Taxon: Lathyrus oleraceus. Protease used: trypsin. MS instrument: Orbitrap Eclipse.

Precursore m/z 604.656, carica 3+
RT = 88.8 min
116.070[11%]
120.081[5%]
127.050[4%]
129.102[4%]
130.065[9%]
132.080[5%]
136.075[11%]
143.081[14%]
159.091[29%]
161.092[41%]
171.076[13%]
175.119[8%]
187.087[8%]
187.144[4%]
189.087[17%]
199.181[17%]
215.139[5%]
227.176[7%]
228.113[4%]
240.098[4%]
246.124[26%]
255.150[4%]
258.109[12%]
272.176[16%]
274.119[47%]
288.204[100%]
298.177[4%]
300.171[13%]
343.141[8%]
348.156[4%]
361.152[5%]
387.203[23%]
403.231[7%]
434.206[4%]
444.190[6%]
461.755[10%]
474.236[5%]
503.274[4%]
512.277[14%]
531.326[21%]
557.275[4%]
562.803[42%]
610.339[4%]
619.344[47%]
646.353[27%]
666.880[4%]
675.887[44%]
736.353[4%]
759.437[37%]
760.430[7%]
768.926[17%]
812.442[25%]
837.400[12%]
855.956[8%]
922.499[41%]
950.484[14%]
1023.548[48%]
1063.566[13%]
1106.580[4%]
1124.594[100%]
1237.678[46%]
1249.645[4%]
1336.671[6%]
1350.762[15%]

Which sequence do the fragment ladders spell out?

The precursor ion (m/z 604.656, charge 3+) has a neutral mass of 1810.946 Da.

y ladder (C-terminus first), start = water + proton (19.018):
y1 175.119: +156.101 = R
y2 288.204: +113.085 = L/I
y3 403.231: +115.027 = D
y4 531.326: +128.095 = K
y5 646.353: +115.027 = D
y6 759.437: +113.084 = L/I
y7 922.499: +163.062 = Y
y8 1023.548: +101.049 = T
y9 1124.594: +101.046 = T
y10 1237.678: +113.084 = L/I
y11 1350.762: +113.084 = L/I
Beyond the last y ion, up to the whole peptide (MH+): 461.19 = a gap, not read here

Putting the steps together: [461.19]LLTTYLDKDLR. This is not a full sequence. Any L could be I.

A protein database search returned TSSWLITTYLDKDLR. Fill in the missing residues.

461.19 = TSSW (calculated 461.191)
Calculated mass 1810.947 Da; observed 1810.946 Da.

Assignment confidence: high, 99%
Ions assigned:
- 136.08: imm Y
- 159.09: imm W
- 161.09: a2
- 171.08: b2-H2O
- 175.12: y1
- 187.14: int. IT-CO
- 189.09: b2
- 199.18: int. LI-CO
- 215.14: int. IT
- 227.18: int. LI
- 246.12: int. SW-CO
- 258.11: b3-H2O
- 272.18: int. WL-CO
- 274.12: int. SW
- 288.20: y2
- 300.17: int. WL
- 343.14: int. SSW-H2O
- 361.15: int. SSW
- 387.20: int. SWL
- 403.23: y3
- 444.19: b4-H2O
- 461.76: y7²⁺
- 474.24: int. SSWL
- 503.27: y8-H2O²⁺
- 512.28: y8²⁺
- 531.33: y4
- 557.28: b5-H2O
- 562.80: y9²⁺
- 610.34: y10-H2O²⁺
- 619.34: y10²⁺
- 646.35: y5
- 666.88: y11-H2O²⁺
- 675.89: y11²⁺
- 759.44: y6
- 768.93: y12²⁺
- 812.44: y13²⁺
- 855.96: y14²⁺
- 922.50: y7
- 1023.55: y8
- 1106.58: y9-H2O
- 1124.59: y9
- 1237.68: y10
- 1350.76: y11